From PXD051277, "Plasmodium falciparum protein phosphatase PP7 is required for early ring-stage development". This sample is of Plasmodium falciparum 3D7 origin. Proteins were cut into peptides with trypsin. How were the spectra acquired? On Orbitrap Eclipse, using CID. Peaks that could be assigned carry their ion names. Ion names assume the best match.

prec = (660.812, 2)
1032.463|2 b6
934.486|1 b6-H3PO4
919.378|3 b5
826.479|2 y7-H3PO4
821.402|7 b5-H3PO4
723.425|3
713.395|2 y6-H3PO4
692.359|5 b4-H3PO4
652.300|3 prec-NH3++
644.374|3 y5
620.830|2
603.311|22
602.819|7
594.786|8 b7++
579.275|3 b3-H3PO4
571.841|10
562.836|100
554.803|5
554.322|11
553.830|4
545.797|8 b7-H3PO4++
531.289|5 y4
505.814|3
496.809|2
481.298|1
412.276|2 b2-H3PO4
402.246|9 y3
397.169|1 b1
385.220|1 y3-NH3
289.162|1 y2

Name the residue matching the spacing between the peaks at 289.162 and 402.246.
The gap comes to 113.084. The residue that fits is leucine or isoleucine (L/I), residue mass 113.084.

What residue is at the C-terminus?
Asparagine, N.

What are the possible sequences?
[TMT6plex]-S[Phospho]LS[Phospho]IELRN [very high, 99%]

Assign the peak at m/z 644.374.
mz=644.374; ion=y5; description=the last 5 residues (IELRN), charge 1+

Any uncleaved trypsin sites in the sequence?
1 left uncut: after R7.

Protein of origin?
Formate-nitrite transporter (PF3D7_0316600, O77389), residues 302 to 309.

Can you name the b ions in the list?
b1, b5, b6 and b7.